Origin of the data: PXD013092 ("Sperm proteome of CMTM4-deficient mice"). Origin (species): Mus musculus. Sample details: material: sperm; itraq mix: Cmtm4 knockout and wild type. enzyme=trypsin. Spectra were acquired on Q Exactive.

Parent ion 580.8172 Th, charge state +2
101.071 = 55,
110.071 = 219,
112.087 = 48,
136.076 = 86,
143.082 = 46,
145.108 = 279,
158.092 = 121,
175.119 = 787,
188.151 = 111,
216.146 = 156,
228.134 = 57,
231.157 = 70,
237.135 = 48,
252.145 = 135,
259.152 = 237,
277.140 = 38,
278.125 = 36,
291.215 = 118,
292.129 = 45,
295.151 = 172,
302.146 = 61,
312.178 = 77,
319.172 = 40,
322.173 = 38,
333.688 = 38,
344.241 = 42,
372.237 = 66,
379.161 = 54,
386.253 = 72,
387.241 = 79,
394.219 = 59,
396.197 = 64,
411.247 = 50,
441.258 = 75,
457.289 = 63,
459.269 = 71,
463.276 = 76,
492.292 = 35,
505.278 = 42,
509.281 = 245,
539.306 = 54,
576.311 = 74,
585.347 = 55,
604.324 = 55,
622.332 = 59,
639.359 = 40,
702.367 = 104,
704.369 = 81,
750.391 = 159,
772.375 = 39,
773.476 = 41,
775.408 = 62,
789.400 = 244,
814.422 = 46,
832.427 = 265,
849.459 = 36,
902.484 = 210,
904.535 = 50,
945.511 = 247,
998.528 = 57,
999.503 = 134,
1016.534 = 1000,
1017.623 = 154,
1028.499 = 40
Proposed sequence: (itraq4)-NLSYQVHR [firm]
PTMs: an iTRAQ 4-plex tag on the N-terminus
Precursor mass error: -1.8 ppm
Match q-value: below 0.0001
Residues whose order the peaks leave open: none
Matched peaks:
101.071 = 55 Q immonium,
110.071 = 219 H immonium,
112.087 = 48 R-17 immonium,
136.076 = 86 Y immonium,
143.082 = 46 ?,
145.108 = 279 cleaved tag,
158.092 = 121 y1-17,
175.119 = 787 y1,
188.151 = 111 ?,
216.146 = 156 ?,
228.134 = 57 int QV,
231.157 = 70 a1,
237.135 = 48 int VH,
252.145 = 135 ?,
259.152 = 237 b1,
277.140 = 38 ?,
278.125 = 36 ?,
291.215 = 118 ?,
292.129 = 45 int YQ,
295.151 = 172 y2-17,
302.146 = 61 ?,
312.178 = 77 y2,
319.172 = 40 ?,
322.173 = 38 ?,
333.688 = 38 ?,
344.241 = 42 a2,
372.237 = 66 b2,
379.161 = 54 int SYQ,
386.253 = 72 ?,
387.241 = 79 ?,
394.219 = 59 y3-17,
396.197 = 64 ?,
411.247 = 50 y3,
441.258 = 75 b3-18,
457.289 = 63 ?,
459.269 = 71 b3,
463.276 = 76 ?,
492.292 = 35 ?,
505.278 = 42 ?,
509.281 = 245 ?,
539.306 = 54 y4,
576.311 = 74 ?,
585.347 = 55 ?,
604.324 = 55 b4-18,
622.332 = 59 b4,
639.359 = 40 ?,
702.367 = 104 y5,
704.369 = 81 ?,
750.391 = 159 b5,
772.375 = 39 y6-17,
773.476 = 41 ?,
775.408 = 62 ?,
789.400 = 244 y6,
814.422 = 46 ?,
832.427 = 265 b6-17,
849.459 = 36 b6,
902.484 = 210 y7,
904.535 = 50 ?,
945.511 = 247 ?,
998.528 = 57 ?,
999.503 = 134 ?,
1016.534 = 1000 ?,
1017.623 = 154 ?,
1028.499 = 40 ?